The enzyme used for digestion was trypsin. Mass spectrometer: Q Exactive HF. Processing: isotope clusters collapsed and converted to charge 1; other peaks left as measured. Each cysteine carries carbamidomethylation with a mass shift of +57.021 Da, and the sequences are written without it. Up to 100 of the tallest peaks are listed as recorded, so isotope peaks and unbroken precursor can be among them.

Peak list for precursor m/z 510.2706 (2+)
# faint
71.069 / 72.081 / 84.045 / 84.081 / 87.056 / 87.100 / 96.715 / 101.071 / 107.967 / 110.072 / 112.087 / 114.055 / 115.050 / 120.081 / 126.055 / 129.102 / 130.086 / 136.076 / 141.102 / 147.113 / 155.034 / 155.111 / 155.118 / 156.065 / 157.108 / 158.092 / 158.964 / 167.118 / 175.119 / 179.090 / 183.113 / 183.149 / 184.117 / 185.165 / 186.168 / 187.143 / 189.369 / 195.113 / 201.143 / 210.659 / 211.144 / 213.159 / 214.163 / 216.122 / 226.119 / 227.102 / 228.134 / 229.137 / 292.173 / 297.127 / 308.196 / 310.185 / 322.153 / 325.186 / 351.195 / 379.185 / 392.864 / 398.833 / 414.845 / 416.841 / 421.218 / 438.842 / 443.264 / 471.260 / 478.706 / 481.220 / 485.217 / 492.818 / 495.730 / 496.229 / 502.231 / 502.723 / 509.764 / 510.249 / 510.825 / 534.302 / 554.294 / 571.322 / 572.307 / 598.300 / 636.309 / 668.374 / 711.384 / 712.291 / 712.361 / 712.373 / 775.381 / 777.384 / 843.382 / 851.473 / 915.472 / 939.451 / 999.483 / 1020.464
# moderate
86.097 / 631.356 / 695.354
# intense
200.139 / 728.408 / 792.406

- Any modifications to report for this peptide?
  Yep: oxidation on M7.

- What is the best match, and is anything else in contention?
  NIPPIYM[Oxidation]R
Assignment confidence: very strong

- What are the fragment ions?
  immonium L/I = 86.097 | a1+ = 87.056 | immonium L/I iso1 = 87.100 | immonium R-NH3 = 112.087 | immonium Y = 136.076 | y1-H2O+ = 157.108 | y1-NH3+ = 158.092 | int(PP-CO) = 167.118 | y1+ = 175.119 | int(IP-CO) = 183.149 | int(PP) = 195.113 | a2+ = 200.139 | a2+ iso1 = 201.143 | int(IP) = 211.144 | b2+ = 228.134 | b2+ iso1 = 229.137 | int(IPP) = 308.196 | y2+ = 322.153 | b3+ = 325.186 | y3-CH4SO+ = 421.218 | int(PPIY) = 471.260 | y3+ = 485.217 | y4-CH4SO+ = 534.302 | y4+ = 598.300 | y5-CH4SO+ = 631.356 | y5+ = 695.354 | y6-CH4SO+ = 728.408 | y6-NH3+ = 775.381 | y6+ = 792.406

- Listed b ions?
  b2 and b3.

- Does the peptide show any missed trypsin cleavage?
  None were missed.

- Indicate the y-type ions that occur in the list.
  y1, y2, y3, y4, y5 and y6.